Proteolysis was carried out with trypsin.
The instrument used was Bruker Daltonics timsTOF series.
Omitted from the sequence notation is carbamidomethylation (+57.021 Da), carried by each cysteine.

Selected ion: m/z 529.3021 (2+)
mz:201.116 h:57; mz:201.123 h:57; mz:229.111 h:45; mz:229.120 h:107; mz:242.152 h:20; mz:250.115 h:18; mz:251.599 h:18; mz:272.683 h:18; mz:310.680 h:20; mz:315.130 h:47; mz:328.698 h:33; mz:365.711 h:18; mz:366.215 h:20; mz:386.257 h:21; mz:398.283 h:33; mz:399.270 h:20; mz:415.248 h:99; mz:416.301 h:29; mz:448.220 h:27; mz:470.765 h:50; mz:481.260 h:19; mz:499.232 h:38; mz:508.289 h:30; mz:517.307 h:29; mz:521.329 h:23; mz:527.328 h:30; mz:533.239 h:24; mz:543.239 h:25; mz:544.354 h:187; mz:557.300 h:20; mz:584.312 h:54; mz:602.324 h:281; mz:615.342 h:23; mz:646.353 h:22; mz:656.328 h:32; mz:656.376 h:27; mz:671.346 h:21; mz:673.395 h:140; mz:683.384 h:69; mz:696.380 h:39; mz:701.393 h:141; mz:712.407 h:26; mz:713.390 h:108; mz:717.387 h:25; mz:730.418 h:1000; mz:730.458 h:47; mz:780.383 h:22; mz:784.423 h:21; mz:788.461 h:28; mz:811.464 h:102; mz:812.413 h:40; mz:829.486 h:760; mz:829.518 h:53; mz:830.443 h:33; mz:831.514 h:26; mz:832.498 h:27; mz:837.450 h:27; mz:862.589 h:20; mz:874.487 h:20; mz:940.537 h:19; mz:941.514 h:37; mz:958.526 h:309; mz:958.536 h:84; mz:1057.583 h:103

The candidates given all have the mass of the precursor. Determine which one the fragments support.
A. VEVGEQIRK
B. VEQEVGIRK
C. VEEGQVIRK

A, sequence VEVGEQIRK.

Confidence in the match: 99%
Annotation:
m/z 201.123: a2
m/z 229.120: b2
m/z 272.683: y4++
m/z 315.130: internal-GEQ
m/z 365.711: y6++
m/z 399.270: y3-NH3
m/z 415.248: y7++
m/z 416.301: y3
m/z 470.765: y8-H2O++
m/z 527.328: y4-NH3
m/z 544.354: y4
m/z 656.376: y5-NH3
m/z 673.395: y5
m/z 712.407: y6-H2O
m/z 713.390: y6-NH3
m/z 730.418: y6
m/z 811.464: y7-H2O
m/z 829.486: y7
m/z 940.537: y8-H2O
m/z 941.514: y8-NH3
m/z 958.536: y8